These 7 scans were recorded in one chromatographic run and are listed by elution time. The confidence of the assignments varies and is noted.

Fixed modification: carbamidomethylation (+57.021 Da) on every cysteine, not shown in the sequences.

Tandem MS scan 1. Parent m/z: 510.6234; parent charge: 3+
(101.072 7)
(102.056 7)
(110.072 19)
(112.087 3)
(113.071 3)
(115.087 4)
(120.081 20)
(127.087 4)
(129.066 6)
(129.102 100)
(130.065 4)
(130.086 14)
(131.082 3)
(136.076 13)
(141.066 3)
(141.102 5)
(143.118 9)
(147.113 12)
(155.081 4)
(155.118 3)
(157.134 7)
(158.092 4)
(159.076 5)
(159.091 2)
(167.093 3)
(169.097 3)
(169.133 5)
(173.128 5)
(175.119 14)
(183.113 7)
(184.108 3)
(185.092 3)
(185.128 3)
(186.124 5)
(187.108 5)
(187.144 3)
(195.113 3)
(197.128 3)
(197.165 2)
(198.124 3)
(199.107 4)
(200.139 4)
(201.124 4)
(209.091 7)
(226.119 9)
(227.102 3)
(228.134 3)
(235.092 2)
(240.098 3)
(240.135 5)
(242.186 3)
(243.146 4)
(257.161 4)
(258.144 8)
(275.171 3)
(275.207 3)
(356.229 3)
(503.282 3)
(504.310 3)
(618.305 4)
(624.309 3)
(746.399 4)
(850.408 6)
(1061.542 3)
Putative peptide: INKLN[+0.9840]SIKDVEQK
Probability: 0.90
Other candidates: none in contention
Protein's organism: Homo sapiens | Observed mass: 1528.848 Da
Ions assigned:
  101.072 imm. Q
  102.056 imm. E
  129.102 y1-H2O
  130.086 y1-NH3
  147.113 y1
  200.139 a2
  228.134 b2
  257.161 y2-H2O
  258.144 y2-NH3
  275.171 y2
  356.229 b3
  503.282 y4
  618.305 y5
  746.399 y6
  1061.542 y9

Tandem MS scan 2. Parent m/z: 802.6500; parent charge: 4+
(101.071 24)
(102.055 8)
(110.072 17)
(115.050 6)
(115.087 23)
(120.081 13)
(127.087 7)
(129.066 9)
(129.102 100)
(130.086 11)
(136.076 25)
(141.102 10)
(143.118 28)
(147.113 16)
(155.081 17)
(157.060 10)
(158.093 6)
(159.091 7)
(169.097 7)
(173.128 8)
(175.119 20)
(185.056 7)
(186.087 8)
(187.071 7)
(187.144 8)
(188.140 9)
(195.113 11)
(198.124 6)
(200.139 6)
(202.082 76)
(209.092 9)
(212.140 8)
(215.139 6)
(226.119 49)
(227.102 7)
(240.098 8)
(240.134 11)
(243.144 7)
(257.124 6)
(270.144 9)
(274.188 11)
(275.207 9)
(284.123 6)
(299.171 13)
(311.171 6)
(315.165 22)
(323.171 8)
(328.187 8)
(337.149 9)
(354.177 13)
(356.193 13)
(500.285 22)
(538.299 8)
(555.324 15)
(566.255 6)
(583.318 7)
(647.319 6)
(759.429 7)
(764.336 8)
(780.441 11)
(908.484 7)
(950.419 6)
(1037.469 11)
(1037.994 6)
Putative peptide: KIGQQPQQPGAPPQQ[+0.9840]DYTKAWEEYYKK
Probability: 0.30
Other candidates: KIGQQPQQPGAPPQ[+0.9840]QDYTKAWEEYYKK, 0.30; something unlisted, 0.40
Observed mass: 3206.571 Da
Ions assigned under the best match:
  101.071 imm. Q
  102.055 imm. E
  129.102 y1-H2O
  130.086 y1-NH3
  136.076 imm. Y
  141.102 b3-H2O²⁺
  147.113 y1
  159.091 imm. W
  275.207 y2
  538.299 b5-NH3
  555.324 b5
  780.441 b7
  908.484 b8
  1037.994 y16²⁺

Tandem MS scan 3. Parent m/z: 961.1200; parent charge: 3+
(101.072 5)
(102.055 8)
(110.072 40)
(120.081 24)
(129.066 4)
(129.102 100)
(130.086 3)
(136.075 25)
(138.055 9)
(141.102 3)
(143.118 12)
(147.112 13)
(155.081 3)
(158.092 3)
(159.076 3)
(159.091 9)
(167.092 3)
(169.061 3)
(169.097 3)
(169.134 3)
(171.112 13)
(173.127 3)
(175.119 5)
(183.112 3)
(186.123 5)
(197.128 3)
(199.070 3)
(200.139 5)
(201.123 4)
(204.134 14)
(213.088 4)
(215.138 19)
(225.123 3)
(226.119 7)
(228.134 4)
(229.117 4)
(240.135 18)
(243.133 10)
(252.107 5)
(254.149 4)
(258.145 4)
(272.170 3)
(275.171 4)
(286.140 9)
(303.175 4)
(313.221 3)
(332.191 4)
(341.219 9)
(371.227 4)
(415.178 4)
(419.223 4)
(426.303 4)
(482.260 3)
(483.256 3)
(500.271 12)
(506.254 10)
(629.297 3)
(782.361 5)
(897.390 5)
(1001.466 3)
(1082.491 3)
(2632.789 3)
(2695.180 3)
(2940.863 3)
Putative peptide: LEKEIETYHNLLEGGQEDFESSGAGK as its M+1 isotope
Probability: 0.45
Other candidates: LEKEIETYHNLLEGGQ[+0.9840]EDFESSGAGK, 0.30; LEKEIETYHN[+0.9840]LLEGGQEDFESSGAGK, 0.15
Protein's organism: Homo sapiens | Observed mass: 2880.338 Da (M+1 peak)
Ions assigned under the best match:
  101.072 imm. Q
  102.055 imm. E
  110.072 imm. H
  120.081 imm. F
  129.066 int. GA
  129.102 y1-H2O
  130.086 y1-NH3
  136.075 imm. Y
  147.112 y1
  186.123 y2-H2O
  200.139 int. NL-CO
  204.134 y2
  215.138 a2
  225.123 b2-H2O
  228.134 int. NL
  243.133 b2
  252.107 int. HN
  258.145 y3-NH3
  275.171 y3
  332.191 y4
  341.219 int. NLL
  371.227 b3
  419.223 y5
  482.260 b4-H2O
  500.271 b4
  506.254 y6
  782.361 y8
  897.390 y9

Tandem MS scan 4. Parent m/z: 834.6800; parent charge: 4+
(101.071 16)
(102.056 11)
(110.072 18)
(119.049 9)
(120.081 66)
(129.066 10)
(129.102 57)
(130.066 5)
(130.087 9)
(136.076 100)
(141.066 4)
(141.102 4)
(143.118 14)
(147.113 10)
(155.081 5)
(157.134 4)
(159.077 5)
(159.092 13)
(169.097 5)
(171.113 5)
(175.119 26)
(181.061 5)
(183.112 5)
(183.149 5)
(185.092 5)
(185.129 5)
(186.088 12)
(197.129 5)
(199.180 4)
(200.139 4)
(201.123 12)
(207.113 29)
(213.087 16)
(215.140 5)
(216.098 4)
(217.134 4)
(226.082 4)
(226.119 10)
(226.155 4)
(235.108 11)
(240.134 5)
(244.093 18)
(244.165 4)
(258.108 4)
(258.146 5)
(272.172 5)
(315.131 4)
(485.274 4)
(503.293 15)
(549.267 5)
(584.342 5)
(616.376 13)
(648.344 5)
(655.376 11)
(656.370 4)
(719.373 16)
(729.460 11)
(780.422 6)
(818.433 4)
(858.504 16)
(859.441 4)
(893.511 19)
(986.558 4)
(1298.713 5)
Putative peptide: YANEVNSDAGAFKNSLKDLPDVQELITQVR as its M+1 isotope
Probability: 0.55
Other candidates: something unlisted, 0.45
Observed mass: 3334.691 Da (M+1 peak)
Ions assigned:
  101.071 imm. Q
  102.056 imm. E
  120.081 imm. F
  129.066 int. AG
  136.076 imm. Y
  175.119 y1
  183.112 int. SL-H2O
  185.092 int. PD-CO
  186.088 int. AN
  197.129 int. IT-H2O
  201.123 int. SL
  207.113 a2
  213.087 int. PD
  215.140 int. IT
  216.098 int. NE-CO
  226.082 int. NE-H2O
  235.108 b2
  244.093 int. NE
  258.108 int. QE
  315.131 int. ANE
  503.293 y4
  616.376 y5
  729.460 y6
  858.504 y7
  986.558 y8

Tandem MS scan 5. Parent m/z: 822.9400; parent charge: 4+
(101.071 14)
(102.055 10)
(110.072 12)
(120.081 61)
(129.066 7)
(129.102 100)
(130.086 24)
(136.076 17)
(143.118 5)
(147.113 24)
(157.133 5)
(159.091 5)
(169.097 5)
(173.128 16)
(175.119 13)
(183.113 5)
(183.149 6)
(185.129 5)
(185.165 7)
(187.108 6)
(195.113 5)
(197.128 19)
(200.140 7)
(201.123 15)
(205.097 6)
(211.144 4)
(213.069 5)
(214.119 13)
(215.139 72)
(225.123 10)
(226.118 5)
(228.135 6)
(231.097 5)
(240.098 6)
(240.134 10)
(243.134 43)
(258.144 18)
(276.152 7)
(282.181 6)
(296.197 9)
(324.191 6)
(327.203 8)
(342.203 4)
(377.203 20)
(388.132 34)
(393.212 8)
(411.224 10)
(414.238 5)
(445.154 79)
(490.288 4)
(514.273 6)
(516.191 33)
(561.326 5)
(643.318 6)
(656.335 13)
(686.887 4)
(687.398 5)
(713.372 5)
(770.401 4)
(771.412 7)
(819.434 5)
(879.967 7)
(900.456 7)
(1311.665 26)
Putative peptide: ELVSLKQEQQ[+0.9840]AFKEAADTERLALQALTEK
Probability: 0.25
Other candidates: ELVSLKQEQ[+0.9840]QAFKEAADTERLALQALTEK, 0.25; ELVSLKQ[+0.9840]EQQAFKEAADTERLALQALTEK, 0.20; ELVSLKQEQQAFKEAADTERLALQALTEK as its M+1 isotope, 0.20
Protein's organism: Homo sapiens | Observed mass: 3287.731 Da
Ions assigned under the best match:
  101.071 imm. Q
  102.055 a1
  120.081 imm. F
  129.102 y1-H2O
  130.086 y1-NH3
  147.113 y1
  215.139 a2
  225.123 b2-H2O
  243.134 b2
  258.144 y2-H2O
  276.152 y2
  324.191 b3-H2O
  342.203 b3
  377.203 y3
  411.224 b4-H2O
  414.238 int. QALT
  490.288 y4
  561.326 y5
  686.887 y12²⁺
  771.412 y14-NH3²⁺
  879.967 y16²⁺

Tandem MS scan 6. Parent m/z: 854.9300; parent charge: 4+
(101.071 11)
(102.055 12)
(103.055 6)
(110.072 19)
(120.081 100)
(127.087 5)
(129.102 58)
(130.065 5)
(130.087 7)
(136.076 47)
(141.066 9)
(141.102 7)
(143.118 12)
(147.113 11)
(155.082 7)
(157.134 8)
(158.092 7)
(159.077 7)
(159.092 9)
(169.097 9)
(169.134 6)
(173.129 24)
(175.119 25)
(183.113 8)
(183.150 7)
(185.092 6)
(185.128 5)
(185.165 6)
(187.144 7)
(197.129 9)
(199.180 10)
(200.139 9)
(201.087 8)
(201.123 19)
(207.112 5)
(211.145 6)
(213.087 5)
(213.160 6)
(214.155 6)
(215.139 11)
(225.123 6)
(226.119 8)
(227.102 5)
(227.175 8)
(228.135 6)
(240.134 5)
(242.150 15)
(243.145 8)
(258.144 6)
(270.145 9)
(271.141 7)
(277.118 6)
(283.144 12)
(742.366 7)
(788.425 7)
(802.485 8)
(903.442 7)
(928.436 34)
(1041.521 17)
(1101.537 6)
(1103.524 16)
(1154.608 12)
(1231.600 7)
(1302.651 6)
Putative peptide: LRDLEDADLLIQ[+0.9840]LEAFEEAKAEDEEELLR
Probability: 0.65
Other candidates: LRDLEDADLLIQLEAFEEAKAEDEEELLR as its M+1 isotope, 0.20
Protein's organism: Homo sapiens | Observed mass: 3415.691 Da
Ions assigned under the best match:
  102.055 imm. E
  120.081 imm. F
  127.087 b2-NH3²⁺
  158.092 y1-NH3
  175.119 y1
  742.366 b6
  788.425 y6
  903.442 y7
  928.436 b8
  1041.521 b9
  1103.524 y9
  1154.608 b10
  1231.600 y10
  1302.651 y11

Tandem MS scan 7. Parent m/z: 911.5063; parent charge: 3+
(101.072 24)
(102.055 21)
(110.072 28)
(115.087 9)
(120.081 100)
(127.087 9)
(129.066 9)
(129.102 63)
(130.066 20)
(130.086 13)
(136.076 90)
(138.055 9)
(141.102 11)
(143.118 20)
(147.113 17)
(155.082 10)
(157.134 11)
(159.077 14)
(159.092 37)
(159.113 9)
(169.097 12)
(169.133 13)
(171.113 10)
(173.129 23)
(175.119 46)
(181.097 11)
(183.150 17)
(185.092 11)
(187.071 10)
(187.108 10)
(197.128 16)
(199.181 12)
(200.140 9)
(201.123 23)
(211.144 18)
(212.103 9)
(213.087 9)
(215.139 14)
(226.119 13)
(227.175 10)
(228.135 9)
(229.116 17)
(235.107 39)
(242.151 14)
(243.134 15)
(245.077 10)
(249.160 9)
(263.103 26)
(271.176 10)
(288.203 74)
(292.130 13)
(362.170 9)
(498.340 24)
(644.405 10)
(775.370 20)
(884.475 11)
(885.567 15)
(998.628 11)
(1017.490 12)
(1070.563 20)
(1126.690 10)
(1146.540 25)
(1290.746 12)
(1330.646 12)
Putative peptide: FRLENDLEELALYQIQLLKDLR
Probability: 0.90
Other candidates: none in contention
Protein's organism: Homo sapiens | Observed mass: 2731.497 Da
Ions assigned:
  101.072 imm. Q
  102.055 imm. E
  120.081 imm. F
  136.076 imm. Y
  175.119 y1
  271.176 y2-NH3
  288.203 y2
  644.405 y5
  775.370 b6
  885.567 y7
  998.628 y8
  1017.490 b8
  1126.690 y9
  1146.540 b9
  1330.646 b11

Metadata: Sample organism: Homo sapiens. Sample details: strain: HUVEC (primary human umbilical vein endothelial cells); material: endothelial cells; extract: cytoplasmic protein fraction; treatment: untreated control; method: Q Exactive, data-dependent acquisition, label-free. The digesting enzyme was trypsin. Which fragmentation method? HCD.